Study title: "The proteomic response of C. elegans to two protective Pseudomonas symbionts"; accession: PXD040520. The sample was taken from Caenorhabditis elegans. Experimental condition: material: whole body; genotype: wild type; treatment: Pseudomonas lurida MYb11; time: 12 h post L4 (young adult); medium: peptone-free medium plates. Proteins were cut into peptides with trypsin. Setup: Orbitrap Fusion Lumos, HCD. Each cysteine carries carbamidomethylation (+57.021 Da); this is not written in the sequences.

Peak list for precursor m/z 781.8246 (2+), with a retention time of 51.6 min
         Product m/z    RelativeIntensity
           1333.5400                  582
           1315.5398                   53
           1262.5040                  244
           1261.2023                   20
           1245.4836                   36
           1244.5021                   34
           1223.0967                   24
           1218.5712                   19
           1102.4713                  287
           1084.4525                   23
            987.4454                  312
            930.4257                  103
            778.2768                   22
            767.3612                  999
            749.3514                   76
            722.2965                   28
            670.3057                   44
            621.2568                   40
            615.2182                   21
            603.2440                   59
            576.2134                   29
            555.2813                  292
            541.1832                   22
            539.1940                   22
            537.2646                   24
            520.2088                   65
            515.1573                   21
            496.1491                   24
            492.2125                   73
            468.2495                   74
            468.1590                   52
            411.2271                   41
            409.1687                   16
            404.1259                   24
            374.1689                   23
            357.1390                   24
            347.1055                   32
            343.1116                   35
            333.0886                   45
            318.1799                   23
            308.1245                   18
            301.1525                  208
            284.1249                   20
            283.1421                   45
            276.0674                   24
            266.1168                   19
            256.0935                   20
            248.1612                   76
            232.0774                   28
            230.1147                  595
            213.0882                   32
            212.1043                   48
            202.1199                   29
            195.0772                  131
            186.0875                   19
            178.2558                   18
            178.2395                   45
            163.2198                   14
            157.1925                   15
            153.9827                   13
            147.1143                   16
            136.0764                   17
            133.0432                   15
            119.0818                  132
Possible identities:
1. TQACN[Deamidated]GYPDSGYTK (99%)
PTMs: deamidation on N5; Formula: C65H95N17O26S; Error: -0.5 ppm; Share of listed intensity explained: 85%; Bonds covered: 12 of 13; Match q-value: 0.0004; Taxon: Caenorhabditis elegans; Residues the ladder does not order: T1-Q2
What each peak is: y1 (147.1143), y2 (248.1612), y3 (411.2271), y4 (468.2495), y5 (555.2813), y6 (670.3057), y7 (767.3612), y8 (930.4257), y9 (987.4454), y10 (1102.4713), y11 (1262.5040), y12 (1333.5400), b2 (230.1147), b3 (301.1525), b5 (576.2134), y5-H2O (537.2646), y7-H2O (749.3514), y10-H2O (1084.4525), y11-H2O (1244.5021), y11-NH3 (1245.4836), y12-H2O (1315.5398), y13-H2O++ (722.2965), b2-H2O (212.1043), b2-NH3 (213.0882), b3-H2O (283.1421), b3-NH3 (284.1249), b6-H2O (615.2182), b7-H2O (778.2768), a2 (202.1199), internal AC (232.0774), internal CN[Deamidated] (276.0674), internal SGY (308.1245), internal CN[Deamidated]G (333.0886), internal ACN[Deamidated] (347.1055), internal ACN[Deamidated]G (404.1259), internal CN[Deamidated]GY (496.1491), internal PDSGY (520.2088), internal PDSGYT (621.2568), imm C(cam) (133.0432), imm Y (136.0764)